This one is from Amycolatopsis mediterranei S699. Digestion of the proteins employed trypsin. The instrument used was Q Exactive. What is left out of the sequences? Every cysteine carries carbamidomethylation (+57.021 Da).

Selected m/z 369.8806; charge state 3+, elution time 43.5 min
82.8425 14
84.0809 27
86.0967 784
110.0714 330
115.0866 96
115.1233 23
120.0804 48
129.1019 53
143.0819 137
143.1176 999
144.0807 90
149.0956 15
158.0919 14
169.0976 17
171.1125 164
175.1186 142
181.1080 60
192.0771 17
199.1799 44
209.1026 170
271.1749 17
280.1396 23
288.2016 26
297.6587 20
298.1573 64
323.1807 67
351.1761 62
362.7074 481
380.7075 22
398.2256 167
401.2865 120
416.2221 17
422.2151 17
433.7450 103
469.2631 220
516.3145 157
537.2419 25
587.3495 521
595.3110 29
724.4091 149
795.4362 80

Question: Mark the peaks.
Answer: 86.0967 [imm L/I]; 110.0714 [imm H]; 115.0866 [int AA-CO]; 143.0819 [int AA]; 143.1176 [a2]; 158.0919 [y1-NH3]; 171.1125 [b2]; 175.1186 [y1]; 181.1080 [int AH-CO]; 209.1026 [int AH]; 271.1749 [y2-NH3]; 280.1396 [int AAH]; 288.2016 [y2]; 351.1761 [int AAAH]; 362.7074 [y6^2]; 398.2256 [y7^2]; 401.2865 [y3]; 433.7450 [y8^2]; 469.2631 [y9^2]; 516.3145 [y4]; 587.3495 [y5]; 724.4091 [y6]

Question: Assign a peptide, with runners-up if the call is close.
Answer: GLAAAHADILR (0.99)

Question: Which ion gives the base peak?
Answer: m/z: 143.1176 | Ion: a2 | Description: the first 2 residues (GL), charge 1+, minus CO

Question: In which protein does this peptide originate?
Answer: Dihydroxyacetone kinase, DhaK subunit (RAM_39805, A0A9R0P4X7), residues 18 to 28.